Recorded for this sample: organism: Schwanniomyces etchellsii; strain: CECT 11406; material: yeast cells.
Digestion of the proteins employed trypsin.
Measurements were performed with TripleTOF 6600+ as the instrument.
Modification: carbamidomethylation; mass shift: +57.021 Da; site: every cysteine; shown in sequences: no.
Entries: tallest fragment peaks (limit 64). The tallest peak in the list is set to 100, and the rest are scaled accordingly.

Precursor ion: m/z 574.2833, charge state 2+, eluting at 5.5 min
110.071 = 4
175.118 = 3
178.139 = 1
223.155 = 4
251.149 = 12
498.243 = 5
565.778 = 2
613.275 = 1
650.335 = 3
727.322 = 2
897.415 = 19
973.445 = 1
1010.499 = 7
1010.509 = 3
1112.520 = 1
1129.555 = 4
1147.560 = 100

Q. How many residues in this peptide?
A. Length: 10 residues.

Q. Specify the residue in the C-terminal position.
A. That is arginine (R).

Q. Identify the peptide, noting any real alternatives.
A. HLGLNDHADR
Match confidence: very high

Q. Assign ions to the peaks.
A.
110.07 → Imm-H
175.12 → y1
223.16 → a2
251.15 → b2
498.24 → y4
897.42 → y8
973.45 → b9
1010.50 → y9
1147.56 → precursor

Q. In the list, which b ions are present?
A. b2 and b9.